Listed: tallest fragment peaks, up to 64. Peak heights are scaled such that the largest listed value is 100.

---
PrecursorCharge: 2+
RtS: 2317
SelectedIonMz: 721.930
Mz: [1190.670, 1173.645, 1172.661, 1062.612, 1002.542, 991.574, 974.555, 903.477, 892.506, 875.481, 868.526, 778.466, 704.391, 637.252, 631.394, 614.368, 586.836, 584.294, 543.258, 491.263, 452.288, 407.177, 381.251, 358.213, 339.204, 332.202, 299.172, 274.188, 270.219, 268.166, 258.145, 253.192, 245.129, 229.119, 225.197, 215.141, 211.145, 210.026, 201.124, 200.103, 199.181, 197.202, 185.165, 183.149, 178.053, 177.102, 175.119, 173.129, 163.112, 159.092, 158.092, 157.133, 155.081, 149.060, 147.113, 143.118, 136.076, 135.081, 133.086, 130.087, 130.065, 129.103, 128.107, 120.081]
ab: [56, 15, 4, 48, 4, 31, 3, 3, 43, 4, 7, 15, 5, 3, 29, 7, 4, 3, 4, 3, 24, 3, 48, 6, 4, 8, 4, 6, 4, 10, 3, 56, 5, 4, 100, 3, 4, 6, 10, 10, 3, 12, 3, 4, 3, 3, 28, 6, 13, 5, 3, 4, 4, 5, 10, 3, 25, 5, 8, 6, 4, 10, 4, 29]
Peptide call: (+26.02)-ILQAVNFPFLVR
Conf.: more likely than not
Measured neutral mass: 1441.845 Da
Peak labels: immonium F at 120.081 | y(1)-NH3+ at 158.092 | y(1)+ at 175.119 | int(QA) at 200.103 | a(2)+ at 225.197 | int(FP) at 245.129 | b(2)+ at 253.192 | y(2)+ at 274.188 | int(QAV) at 299.172 | int(PFL) at 358.213 | b(3)+ at 381.251 | b(4)+ at 452.288 | y(5)-NH3+ at 614.368 | y(5)+ at 631.394 | y(6)+ at 778.466 | y(7)-NH3+ at 875.481 | y(7)+ at 892.506 | y(8)-NH3+ at 974.555 | y(8)+ at 991.574 | y(9)+ at 1062.612 | y(10)-NH3+ at 1173.645 | y(10)+ at 1190.670

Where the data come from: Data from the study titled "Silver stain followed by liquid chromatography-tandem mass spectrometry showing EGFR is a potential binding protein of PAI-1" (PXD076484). Sample species: Homo sapiens. Sample details: strain: Panc-1; material: pancreatic ductal adenocarcinoma cells; treatment: pull-down with bait Flag-PAI-1; extract: anti-Flag immunoprecipitate. Cleaved with trypsin. Instrument used: Q Exactive Plus. Fragmentation used: HCD.